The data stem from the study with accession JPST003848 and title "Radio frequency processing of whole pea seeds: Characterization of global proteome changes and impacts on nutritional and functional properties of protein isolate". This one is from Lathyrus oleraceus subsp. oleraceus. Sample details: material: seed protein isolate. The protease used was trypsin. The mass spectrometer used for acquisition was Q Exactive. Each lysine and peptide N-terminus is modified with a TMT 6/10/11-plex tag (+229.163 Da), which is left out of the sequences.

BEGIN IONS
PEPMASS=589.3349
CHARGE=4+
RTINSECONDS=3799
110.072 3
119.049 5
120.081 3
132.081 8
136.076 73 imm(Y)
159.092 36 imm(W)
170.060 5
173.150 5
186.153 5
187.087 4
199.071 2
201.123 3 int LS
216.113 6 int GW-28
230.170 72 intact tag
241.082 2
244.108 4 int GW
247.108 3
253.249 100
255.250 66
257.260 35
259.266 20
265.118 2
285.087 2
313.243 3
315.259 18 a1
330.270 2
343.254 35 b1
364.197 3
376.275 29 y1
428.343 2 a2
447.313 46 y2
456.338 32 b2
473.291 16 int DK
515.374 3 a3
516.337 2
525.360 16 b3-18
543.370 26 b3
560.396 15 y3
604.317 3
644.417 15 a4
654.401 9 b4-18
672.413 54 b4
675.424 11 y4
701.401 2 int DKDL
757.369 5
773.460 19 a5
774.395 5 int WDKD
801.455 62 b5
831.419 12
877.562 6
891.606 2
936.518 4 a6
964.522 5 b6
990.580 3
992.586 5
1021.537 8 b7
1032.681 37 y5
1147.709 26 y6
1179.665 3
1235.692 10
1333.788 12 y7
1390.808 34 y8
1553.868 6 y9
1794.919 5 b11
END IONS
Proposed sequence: ILSEEYGWDKDLAK
Confidence in the match: 0.99
PTMs: only the fixed ones | Molecular formula: C100[13C]12H175N20[15N]3O31 | Monoisotopic mass: 2353.3138 Da | Precursor error: -1.4 ppm | Intensity explained: 69% | Backbone bonds with an ion: 13 of 13 | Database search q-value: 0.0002 | Order not shown by the fragments: none